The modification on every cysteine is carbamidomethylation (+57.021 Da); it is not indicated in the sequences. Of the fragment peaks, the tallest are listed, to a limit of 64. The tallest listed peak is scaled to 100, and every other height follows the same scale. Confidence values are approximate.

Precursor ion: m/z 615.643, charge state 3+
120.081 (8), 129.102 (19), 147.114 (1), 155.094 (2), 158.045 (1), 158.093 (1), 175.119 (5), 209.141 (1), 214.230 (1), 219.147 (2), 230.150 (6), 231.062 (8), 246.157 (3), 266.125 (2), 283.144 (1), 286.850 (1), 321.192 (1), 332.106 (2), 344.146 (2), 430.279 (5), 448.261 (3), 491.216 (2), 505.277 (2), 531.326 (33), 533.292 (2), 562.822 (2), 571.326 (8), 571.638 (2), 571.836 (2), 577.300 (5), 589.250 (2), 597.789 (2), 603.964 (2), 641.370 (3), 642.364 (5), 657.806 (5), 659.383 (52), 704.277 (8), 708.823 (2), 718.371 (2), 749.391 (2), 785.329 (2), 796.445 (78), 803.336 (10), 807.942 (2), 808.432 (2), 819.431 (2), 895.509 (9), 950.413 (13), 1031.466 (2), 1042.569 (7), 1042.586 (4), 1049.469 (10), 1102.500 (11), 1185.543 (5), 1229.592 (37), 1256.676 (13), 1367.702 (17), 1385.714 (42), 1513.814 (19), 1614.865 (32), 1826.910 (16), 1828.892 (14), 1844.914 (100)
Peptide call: N(deam)DTKEDVFVHQTAIAR, probability 98%
PTMs: deamidation on N1
Molecular formula: C79H125N23O28
Matched intensity: 79%
Stretches of unproven order: A13-I14
Assignments:
  120.081 immonium F
  158.093 y1-NH3
  175.119 y1
  230.150 int TK
  231.062 b2
  246.157 y2
  266.125 int HQ
  321.192 y6-H2O(2+)
  332.106 b3
  344.146 int EDV
  430.279 y4
  448.261 y8(2+)
  491.216 int EDVF
  505.277 y13(3+)
  531.326 y5
  562.822 y10-NH3(2+)
  571.326 y10(2+)
  577.300 y15(3+)
  589.250 b5
  641.370 y6-H2O
  642.364 y6-NH3
  657.806 b11(2+)
  659.383 y6
  704.277 b6
  785.329 b7-H2O
  796.445 y7
  803.336 b7
  807.942 y14(2+)
  895.509 y8
  950.413 b8
  1031.466 b9-H2O
  1042.586 y9
  1049.469 b9
  1256.676 y11
  1367.702 y12-H2O
  1385.714 y12
  1513.814 y13
  1614.865 y14
  1844.914 parent

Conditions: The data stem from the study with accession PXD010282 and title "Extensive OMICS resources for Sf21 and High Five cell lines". The study covers Spodoptera frugiperda and Trichoplusia ni. Sample details: strain: High Five; material: cells; extract: tryptic peptides, high pH reversed-phase prefractionated; method: MaxQuant Andromeda peak list, HCD FTMS. Digestion protease: trypsin. Fragment peaks have been charge-reduced to 1+ wherever their charge could be determined.